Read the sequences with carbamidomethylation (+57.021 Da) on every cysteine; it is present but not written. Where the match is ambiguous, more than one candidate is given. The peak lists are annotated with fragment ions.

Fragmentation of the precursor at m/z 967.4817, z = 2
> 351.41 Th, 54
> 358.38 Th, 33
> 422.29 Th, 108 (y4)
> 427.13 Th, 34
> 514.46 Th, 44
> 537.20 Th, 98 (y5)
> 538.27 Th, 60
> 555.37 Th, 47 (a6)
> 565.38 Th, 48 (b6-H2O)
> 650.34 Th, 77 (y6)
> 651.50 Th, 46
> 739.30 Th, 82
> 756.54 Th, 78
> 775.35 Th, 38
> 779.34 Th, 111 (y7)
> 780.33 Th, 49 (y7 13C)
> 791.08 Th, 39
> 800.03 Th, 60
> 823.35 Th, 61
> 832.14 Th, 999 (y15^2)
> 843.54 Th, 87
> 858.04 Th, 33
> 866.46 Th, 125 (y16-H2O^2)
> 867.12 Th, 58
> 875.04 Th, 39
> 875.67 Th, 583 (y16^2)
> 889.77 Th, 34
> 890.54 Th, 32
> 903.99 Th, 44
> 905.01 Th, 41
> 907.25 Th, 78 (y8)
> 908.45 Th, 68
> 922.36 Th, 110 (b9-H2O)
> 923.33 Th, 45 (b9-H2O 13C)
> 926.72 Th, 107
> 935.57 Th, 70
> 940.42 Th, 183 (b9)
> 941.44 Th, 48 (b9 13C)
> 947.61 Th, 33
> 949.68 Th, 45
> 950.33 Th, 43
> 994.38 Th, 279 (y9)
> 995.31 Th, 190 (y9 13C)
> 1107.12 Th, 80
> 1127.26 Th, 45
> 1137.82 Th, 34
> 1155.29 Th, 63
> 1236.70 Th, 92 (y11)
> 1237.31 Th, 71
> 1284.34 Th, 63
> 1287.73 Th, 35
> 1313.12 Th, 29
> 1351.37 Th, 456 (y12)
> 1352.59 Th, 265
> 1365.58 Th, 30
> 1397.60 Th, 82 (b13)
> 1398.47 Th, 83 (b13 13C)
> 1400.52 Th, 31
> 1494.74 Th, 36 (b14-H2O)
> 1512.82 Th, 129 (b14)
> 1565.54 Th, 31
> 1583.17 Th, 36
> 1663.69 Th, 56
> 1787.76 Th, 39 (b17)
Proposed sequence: ALSPTIDEISQELDAGM[+15.9949]K (99%)
PTMs: oxidation on M17 | Error: +7.1 ppm | Share of listed intensity explained: 65% | Species: Acetobacterium wieringae | Observed mass: 1932.949 Da | Order taken from the database: A1-L2, P4-I6, E8-I9, A15-M17

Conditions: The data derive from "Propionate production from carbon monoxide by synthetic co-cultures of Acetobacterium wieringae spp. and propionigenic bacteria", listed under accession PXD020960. The study's record names Acetobacterium wieringae and Anaerotignum neopropionicum DSM 3847. Sample conditions: strain: Acetobacterium wieringae strain JM + Anaerotignum neopropionicum DSM 3847; material: cell pellet; treatment: carbon monoxide with 20 mM acetate; medium: basal medium with 1 mM formate, 0.1 g/L yeast extract, 20 mM acetate, CO/N2/CO2 (50:30:20) headspace; time: day 15; extract: SDS lysate, in-gel trypsin digest; fraction: gel slice 3. Peptides were generated by digestion with trypsin. The peptide ions were fragmented by CID; the mass spectrometer was LTQ Orbitrap. Fragment masses are of low resolution, good to about 0.5 m/z.